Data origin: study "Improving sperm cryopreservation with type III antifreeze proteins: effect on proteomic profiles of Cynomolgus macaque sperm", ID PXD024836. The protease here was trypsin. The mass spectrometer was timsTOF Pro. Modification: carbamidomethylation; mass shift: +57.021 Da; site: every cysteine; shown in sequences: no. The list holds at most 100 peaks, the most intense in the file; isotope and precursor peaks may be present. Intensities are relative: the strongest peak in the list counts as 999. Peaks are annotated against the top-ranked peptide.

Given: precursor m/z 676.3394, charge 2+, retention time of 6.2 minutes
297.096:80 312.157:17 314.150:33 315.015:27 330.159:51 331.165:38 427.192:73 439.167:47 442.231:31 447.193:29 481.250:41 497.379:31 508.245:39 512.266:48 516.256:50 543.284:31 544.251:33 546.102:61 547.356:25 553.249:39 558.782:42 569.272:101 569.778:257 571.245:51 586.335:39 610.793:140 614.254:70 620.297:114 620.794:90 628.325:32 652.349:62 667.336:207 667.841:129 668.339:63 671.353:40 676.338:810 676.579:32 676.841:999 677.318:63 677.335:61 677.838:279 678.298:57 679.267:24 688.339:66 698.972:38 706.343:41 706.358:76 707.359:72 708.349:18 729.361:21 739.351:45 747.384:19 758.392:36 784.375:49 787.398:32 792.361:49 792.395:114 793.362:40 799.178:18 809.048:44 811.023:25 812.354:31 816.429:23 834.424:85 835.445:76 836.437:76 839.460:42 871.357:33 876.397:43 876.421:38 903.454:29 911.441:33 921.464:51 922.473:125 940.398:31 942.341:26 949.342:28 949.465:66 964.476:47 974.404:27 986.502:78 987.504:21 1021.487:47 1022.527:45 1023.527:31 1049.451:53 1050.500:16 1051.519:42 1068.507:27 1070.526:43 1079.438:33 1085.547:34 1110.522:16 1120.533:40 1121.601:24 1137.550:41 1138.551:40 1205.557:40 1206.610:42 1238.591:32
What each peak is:
mz,ion
442.231,y4
543.284,y5
706.358,y6
834.424,y7
921.464,y8
1022.527,y9
1137.550,y10
569.272,y10++
1238.591,y11
330.159,b3
1068.507,b10
1205.557,b11
688.339,y6-H2O
816.429,y7-H2O
903.454,y8-H2O
1120.533,y10-NH3
610.793,y11-H2O++
312.157,b3-H2O
628.325,b6-H2O
792.361,b7-NH3
949.465,b9-H2O
1050.500,b10-H2O
667.336,p-H2O++
676.338,p++
667.841,p-H2O++ iso1
668.339,p-H2O++ iso2
676.841,p++ iso1
793.362,b7-NH3 iso1
1023.527,y9 iso1
1138.551,y10 iso1
Best hit: LTDTSKYTGTHK
Match confidence: 99%
Alternatives: none in contention
Molecular formula: C58H94N16O21
Calculated monoisotopic mass: 1350.6779 Da
Error: -10.1 ppm
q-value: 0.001
Precursor neutral mass: 1350.664 Da